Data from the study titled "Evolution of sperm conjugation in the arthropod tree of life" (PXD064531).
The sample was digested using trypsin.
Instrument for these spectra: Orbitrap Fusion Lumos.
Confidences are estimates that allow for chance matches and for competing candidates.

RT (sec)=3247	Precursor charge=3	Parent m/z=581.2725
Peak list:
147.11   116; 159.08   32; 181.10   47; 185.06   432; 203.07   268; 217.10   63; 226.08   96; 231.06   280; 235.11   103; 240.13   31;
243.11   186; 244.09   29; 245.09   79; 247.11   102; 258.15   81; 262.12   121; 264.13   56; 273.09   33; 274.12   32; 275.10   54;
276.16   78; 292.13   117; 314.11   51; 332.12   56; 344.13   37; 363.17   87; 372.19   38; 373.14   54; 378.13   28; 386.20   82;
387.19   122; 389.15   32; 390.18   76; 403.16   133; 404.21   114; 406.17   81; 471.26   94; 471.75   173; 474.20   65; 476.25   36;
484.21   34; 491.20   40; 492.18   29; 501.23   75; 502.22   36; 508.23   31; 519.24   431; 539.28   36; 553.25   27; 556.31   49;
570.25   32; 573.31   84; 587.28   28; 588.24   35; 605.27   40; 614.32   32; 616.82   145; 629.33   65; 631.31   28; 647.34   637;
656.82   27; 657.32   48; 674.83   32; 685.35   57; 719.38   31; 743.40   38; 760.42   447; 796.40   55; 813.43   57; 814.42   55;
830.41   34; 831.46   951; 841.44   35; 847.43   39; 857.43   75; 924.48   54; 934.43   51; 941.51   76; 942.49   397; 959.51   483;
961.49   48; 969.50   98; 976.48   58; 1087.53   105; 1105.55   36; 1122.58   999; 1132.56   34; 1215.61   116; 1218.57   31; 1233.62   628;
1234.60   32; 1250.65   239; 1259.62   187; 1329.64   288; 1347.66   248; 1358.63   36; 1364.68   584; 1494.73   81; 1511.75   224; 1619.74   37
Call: DDFNQYQAIKDQEK (99%)
Theoretical neutral mass: 1740.7955 Da | Error: +0.1 ppm | Matched intensity: 71% | Bonds covered: 12 of 13 | Order taken from the database: none
Matched peaks: 1122.58 -> y9; 831.46 -> y7; 647.34 -> y5; 1233.62 -> y10-NH3; 1364.68 -> y11; 959.51 -> y8; 760.42 -> y6; 519.24 -> y4; 942.49 -> y8-NH3; 231.06 -> b2; 203.07 -> a2; 1347.66 -> y11-NH3; 1250.65 -> y10; 1511.75 -> y12; 243.11 -> int(NQ); 471.75 -> y8-NH3^2; 616.82 -> y10-H2O^2; 387.19 -> y3-NH3; 262.12 -> int(FN); 292.13 -> int(QY); 147.11 -> y1; 404.21 -> y3; 471.26 -> y8-H2O^2; 363.17 -> int(YQA); 386.20 -> y3-H2O; 1494.73 -> y12-NH3; 406.17 -> int(NQY); 258.15 -> y2-H2O; 276.16 -> y2; 941.51 -> y8-H2O; 390.18 -> int(FNQ); 501.23 -> y4-H2O; 629.33 -> y5-H2O; 264.13 -> int(QY-CO); 743.40 -> y6-NH3; 372.19 -> int(KDQ); 502.22 -> y4-NH3; 476.25 -> int(YQAI); 1105.55 -> y9-NH3; 492.18 -> b4; 244.09 -> int(DQ); 378.13 -> b3; 553.25 -> int(FNQY)